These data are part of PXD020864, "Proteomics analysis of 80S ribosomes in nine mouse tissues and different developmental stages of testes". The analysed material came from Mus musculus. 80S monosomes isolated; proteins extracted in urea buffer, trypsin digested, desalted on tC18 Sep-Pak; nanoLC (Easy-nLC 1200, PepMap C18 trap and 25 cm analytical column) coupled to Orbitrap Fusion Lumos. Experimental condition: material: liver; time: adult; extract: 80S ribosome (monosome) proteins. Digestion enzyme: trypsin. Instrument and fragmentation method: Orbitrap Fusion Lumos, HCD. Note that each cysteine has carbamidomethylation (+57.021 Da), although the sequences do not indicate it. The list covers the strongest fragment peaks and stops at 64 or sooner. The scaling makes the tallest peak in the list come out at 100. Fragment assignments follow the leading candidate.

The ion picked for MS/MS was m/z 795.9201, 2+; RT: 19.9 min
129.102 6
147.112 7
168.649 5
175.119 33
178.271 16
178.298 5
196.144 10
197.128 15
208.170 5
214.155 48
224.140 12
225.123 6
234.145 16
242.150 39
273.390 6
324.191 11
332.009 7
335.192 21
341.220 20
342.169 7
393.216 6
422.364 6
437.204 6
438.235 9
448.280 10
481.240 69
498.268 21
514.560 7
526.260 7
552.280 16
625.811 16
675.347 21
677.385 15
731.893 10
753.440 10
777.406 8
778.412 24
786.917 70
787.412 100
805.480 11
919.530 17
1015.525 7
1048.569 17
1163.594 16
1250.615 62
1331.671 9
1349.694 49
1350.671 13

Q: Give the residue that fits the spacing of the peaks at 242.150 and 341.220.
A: The distance between the peaks is 99.070, which fits the residue mass of valine (V), 99.068.

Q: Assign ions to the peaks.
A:
y1-H2O	129.102
y1	147.112
a2	214.155
b2-H2O	224.140
b2-NH3	225.123
y2	234.145
b2	242.150
b3-NH3	324.191
y3	335.192
b3	341.220
y4	448.280
b5-NH3	526.260
y11++	625.811
y12++	675.347
y6	677.385
y13++	731.893
parent-H2O++	786.917
parent-NH3++	787.412
y7	805.480
y8	919.530
b9	1015.525
y9	1048.569
y10	1163.594
y11	1250.615
y12-H2O	1331.671
y12	1349.694

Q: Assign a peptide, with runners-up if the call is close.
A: QLVSDENKTQLTSK
Chance of being right: 0.99
Other contenders: none close

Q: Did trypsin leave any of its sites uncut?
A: Number missed: 1, directly after K8.

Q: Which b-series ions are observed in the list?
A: b2, b3 and b9.